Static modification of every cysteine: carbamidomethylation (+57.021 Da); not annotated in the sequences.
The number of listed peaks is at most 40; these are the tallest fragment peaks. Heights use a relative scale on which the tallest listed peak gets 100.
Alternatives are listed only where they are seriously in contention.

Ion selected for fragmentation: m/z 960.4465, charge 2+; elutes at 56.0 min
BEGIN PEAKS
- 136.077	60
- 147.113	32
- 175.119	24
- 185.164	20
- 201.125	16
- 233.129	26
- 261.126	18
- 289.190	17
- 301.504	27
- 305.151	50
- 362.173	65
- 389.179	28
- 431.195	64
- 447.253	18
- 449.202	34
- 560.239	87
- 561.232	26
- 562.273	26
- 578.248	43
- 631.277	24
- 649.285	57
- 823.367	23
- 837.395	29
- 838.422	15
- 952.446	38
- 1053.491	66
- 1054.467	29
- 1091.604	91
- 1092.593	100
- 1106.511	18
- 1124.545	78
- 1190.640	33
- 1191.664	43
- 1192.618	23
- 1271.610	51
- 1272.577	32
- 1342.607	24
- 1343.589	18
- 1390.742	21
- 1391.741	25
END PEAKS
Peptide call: [Formyl]-LYGSEAFATDFQDSAAAK
Match probability: 90%
Modifications: formylation on the N-terminus
Monoisotopic mass: 1918.8585 Da
Precursor error: +10.4 ppm
Backbone bonds with an ion: 12 of 17
From protein: Alpha-1-antichymotrypsin (SERPINA3, P01011)
Position in protein: 160-177
Protein's organism: Homo sapiens
Neutral mass: 1918.878 Da
Order taken from the database: L1-Y2, F7-A8, F11-Q12, S14-A15
Explained peaks: 147.113 y(1)+, 289.190 y(3)+, 447.253 y(5)+, 562.273 y(6)+, 837.395 y(8)+, 952.446 y(9)+, 1053.491 y(10)+, 1271.610 y(12)+, 1342.607 y(13)+, 305.151 b(2)+, 362.173 b(3)+, 449.202 b(4)+, 578.248 b(5)+, 649.285 b(6)+, 201.125 y(2)-NH3+, 1106.511 y(11)-H2O+, 431.195 b(4)-H2O+, 560.239 b(5)-H2O+, 631.277 b(6)-H2O+, 136.077 Y immonium

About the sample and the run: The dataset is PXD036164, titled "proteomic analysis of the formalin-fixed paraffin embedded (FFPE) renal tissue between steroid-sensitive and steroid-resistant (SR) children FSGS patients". Derived from Homo sapiens. The sample: material: kidney biopsy, formalin-fixed paraffin-embedded; clinical group: focal segmental glomerulosclerosis (children). Cleavage enzyme: trypsin. The fragmentation method was HCD, and the measurements were made on Q Exactive HF.